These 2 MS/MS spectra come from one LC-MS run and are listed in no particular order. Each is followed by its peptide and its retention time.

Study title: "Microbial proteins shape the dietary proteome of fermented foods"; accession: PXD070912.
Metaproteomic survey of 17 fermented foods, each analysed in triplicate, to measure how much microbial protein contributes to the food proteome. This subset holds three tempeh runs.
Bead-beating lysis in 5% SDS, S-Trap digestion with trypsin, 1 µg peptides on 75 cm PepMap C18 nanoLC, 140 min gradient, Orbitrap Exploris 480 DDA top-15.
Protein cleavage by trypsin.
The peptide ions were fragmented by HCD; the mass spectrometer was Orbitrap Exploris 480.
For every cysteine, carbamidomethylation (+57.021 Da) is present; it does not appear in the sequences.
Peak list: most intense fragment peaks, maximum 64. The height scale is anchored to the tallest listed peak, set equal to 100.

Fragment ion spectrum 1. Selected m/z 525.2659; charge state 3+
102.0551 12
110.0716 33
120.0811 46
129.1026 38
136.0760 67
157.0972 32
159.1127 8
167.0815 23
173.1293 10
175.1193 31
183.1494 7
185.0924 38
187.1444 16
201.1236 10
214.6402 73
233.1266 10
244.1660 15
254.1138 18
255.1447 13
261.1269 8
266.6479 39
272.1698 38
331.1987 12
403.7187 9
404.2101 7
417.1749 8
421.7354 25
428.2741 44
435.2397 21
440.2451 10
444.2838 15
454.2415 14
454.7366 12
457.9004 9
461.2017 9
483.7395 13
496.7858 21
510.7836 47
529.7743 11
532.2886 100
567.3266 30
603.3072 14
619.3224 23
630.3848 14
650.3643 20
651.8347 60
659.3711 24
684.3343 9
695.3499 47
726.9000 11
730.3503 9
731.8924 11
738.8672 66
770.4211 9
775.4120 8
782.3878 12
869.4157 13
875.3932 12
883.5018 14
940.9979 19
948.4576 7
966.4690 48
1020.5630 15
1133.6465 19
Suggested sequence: PSSPFTDLWDPRR
Estimated probability: 99%
Fragment annotation: 214.6402 is y(3)++, 738.8672 is y(12)++, 651.8347 is y(10)++, 695.3499 is y(11)++, 120.0811 is immonium F, 428.2741 is y(3), 185.0924 is b(2), 157.0972 is a(2), 175.1193 is y(1), 421.7354 is y(6)++, 167.0815 is b(2)-H2O, 254.1138 is b(3)-H2O, 603.3072 is y(9)++, 529.7743 is y(8)++, 730.3503 is y(12)-NH3++, 461.2017 is internal PFTD
RT: 77.5 min

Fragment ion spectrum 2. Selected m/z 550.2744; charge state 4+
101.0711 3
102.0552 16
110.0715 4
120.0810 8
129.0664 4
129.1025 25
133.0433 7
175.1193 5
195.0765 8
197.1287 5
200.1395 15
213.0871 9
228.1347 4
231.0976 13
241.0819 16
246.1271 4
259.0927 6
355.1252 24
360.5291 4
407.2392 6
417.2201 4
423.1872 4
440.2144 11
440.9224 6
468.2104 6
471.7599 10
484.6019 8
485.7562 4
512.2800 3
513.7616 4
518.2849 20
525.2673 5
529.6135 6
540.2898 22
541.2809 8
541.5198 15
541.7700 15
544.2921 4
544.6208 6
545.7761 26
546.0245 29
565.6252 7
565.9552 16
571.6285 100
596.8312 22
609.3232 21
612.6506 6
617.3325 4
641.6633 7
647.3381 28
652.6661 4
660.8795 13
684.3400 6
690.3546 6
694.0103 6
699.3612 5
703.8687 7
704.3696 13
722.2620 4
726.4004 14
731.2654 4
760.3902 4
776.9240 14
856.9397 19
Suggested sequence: EENICTMKLHENIARPSR
Estimated probability: 99%
Fragment annotation: 571.6285 is y(14)+++, 546.0245 is p-NH3++++, 647.3381 is y(16)+++, 545.7761 is p-H2O++++, 355.1252 is b(3)-H2O, 540.2898 is y(9)++, 596.8312 is y(10)++, 609.3232 is y(15)+++, 518.2849 is y(13)+++, 856.9397 is y(14)++, 102.0552 is a(1), 241.0819 is b(2)-H2O, 200.1395 is internal NI-CO, 776.9240 is y(13)++, 726.4004 is y(12)++, 660.8795 is y(11)++, 231.0976 is a(2), 471.7599 is y(8)++, 484.6019 is y(12)+++, 133.0433 is immonium C(cam), 407.2392 is y(7)++, 259.0927 is b(2), 690.3546 is y(17)+++, 468.2104 is b(4)-H2O, 440.9224 is y(11)+++, 175.1193 is y(1), 110.0715 is immonium H, 485.7562 is y(16)++++, 228.1347 is internal NI, 360.5291 is y(9)+++
RT: 48.6 min